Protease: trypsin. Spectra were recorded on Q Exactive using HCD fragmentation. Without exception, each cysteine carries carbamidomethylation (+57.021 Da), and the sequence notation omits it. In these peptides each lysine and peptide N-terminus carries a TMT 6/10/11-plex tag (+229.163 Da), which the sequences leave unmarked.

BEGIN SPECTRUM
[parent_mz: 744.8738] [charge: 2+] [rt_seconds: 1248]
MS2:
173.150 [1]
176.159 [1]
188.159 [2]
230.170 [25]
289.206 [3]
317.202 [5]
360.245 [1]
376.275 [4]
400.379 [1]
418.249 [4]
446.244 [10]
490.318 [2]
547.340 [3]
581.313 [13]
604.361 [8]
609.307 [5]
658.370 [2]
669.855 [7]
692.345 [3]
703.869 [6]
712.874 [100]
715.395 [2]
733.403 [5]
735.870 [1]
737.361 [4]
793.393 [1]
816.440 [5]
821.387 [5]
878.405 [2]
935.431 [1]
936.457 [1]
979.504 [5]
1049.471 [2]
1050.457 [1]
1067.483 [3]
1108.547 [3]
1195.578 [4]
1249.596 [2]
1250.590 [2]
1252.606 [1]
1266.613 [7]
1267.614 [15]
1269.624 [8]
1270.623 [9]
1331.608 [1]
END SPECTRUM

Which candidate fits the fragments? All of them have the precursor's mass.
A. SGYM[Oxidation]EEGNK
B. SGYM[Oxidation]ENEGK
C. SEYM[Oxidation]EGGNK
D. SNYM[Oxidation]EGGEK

C, i.e. SEYM[Oxidation]EGGNK.

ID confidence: high, 99%
Fragment ions:
- 376.28: y1
- 490.32: y2
- 547.34: y3
- 604.36: y4
- 733.40: y5
- 317.20: b1
- 446.24: b2
- 609.31: b3
- 715.40: y5-H2O
- 816.44: y6-CH4SO
- 979.50: y7-CH4SO
- 1108.55: y8-CH4SO
- 692.35: b4-CH4SO
- 821.39: b5-CH4SO
- 878.41: b6-CH4SO
- 935.43: b7-CH4SO
- 1049.47: b8-CH4SO
- 289.21: a1
- 418.25: a2
- 581.31: a3
- 712.87: precursor-CH4SO(2+)
- 735.87: precursor-H2O(2+)
- 230.17: tag ion